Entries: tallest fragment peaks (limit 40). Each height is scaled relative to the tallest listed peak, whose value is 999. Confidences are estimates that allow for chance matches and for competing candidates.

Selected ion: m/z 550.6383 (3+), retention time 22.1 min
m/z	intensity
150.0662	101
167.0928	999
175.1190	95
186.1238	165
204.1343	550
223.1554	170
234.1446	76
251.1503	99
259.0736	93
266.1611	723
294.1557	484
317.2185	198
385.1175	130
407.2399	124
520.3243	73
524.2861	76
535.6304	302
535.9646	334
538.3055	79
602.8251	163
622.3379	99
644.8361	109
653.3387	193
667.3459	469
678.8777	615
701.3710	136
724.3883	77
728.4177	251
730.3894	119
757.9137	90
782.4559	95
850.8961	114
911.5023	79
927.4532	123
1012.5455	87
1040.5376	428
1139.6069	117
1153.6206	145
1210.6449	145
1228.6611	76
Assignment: H[+57.0215]VLLAVRNDEELGK
How sure: 0.50
Also possible: [+57.0215]-HVLLAVRNDEELGK - 0.35
The site of the modification is ambiguous.
Assignments, taking the likeliest candidate:
mz,ion
167.09,a1
266.16,a2
678.88,y12++
204.13,y2
294.16,b2
667.35,b11++
728.42,y13++
317.22,y3
186.12,y2-H2O
602.83,b10++
407.24,b3
622.34,y11++
538.31,b9++
520.32,b4

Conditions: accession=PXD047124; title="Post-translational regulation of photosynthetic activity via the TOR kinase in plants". Organism(s): Nicotiana benthamiana. Digestion enzyme: trypsin. Instrument: Q Exactive (fragmentation by HCD).